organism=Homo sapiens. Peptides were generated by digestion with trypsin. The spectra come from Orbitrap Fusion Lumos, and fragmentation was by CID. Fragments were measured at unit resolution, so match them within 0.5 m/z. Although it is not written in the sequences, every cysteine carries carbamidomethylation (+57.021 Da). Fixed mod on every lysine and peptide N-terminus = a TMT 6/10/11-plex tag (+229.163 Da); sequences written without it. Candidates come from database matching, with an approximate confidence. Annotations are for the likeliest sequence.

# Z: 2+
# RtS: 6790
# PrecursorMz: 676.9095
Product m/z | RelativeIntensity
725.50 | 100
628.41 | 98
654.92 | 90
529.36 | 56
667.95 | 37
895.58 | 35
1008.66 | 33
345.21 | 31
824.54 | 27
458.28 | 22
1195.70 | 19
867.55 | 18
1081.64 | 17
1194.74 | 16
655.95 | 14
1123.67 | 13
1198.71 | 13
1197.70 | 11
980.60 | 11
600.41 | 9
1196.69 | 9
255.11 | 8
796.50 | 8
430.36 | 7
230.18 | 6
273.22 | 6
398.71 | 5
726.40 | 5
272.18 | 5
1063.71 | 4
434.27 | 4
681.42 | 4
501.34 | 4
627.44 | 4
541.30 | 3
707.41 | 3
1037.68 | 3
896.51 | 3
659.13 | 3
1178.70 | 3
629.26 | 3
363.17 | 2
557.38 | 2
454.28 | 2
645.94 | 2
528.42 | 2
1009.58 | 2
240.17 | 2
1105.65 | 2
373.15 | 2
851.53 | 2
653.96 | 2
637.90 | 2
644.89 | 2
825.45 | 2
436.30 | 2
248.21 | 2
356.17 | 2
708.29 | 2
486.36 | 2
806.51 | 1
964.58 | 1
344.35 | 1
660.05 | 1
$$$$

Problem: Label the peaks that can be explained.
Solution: y(2)-NH3 = 255.11; y(2) = 272.18; b(1) = 345.21; a(2) = 430.36; b(2) = 458.28; y(4) = 486.36; a(3) = 501.34; b(3) = 529.36; y(5) = 557.38; a(4) = 600.41; y(6) or b(4) = 628.41; prec-H2O²⁺ = 667.95; y(7) = 725.50; y(7) 13C = 726.40; b(6) = 796.50; y(8) = 824.54; y(8) 13C = 825.45; b(7) = 867.55; y(9) = 895.58; y(9) 13C = 896.51; b(8) = 980.60; y(10) = 1008.66; y(10) 13C = 1009.58; b(9)-H2O = 1063.71; b(9) = 1081.64; b(10) = 1178.70

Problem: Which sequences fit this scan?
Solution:
1. DLAVPAALTPR: 0.99